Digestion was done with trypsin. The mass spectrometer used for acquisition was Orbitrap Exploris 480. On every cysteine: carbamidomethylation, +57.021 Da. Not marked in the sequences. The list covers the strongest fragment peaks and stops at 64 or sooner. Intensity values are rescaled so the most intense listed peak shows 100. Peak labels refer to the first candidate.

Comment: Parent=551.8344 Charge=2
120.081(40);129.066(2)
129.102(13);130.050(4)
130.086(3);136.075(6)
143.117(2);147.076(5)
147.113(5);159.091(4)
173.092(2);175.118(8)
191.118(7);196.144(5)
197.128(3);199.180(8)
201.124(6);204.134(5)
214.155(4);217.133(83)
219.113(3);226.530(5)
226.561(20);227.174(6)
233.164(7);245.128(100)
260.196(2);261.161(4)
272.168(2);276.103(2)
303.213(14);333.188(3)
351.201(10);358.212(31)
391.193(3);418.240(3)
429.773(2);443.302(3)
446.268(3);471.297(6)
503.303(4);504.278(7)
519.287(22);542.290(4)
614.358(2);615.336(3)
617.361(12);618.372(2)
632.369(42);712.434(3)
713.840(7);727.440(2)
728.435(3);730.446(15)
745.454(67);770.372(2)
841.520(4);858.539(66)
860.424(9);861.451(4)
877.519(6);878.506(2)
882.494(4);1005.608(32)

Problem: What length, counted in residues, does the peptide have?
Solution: Peptide length = 9 residues.

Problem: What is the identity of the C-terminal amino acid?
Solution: K, lysine.

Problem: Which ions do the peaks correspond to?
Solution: 147.113 -> y1 +K; 303.213 -> y2 +R; 418.240 -> y3 +D; 519.287 -> y4 +T; 632.369 -> y5 +I; 745.454 -> y6 +L; 858.539 -> y7 +I; 429.773 -> y7(2+); 1005.608 -> y8 +F; 503.303 -> y8(2+); 245.128 -> b2 +PF; 358.212 -> b3 +I; 471.297 -> b4 +L; 129.102 -> y1-H2O; 130.086 -> y1-NH3; 614.358 -> y5-H2O; 727.440 -> y6-H2O; 728.435 -> y6-NH3; 841.520 -> y7-NH3; 217.133 -> a2; 443.302 -> a4; 199.180 -> internal IL-CO; 227.174 -> internal IL; 233.164 -> internal FI-CO; 261.161 -> internal FI; 120.081 -> imm(F)

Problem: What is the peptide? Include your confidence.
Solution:
  PFILITDRK - confident, 99%

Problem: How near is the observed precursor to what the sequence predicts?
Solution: Calculated m/z 551.8346 implies an error of -0.3 ppm.

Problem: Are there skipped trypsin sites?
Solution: Yes: after R8 (1 in all).

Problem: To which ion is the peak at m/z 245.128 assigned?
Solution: m/z 245.128: b2, the first 2 residues (PF), charge 1+.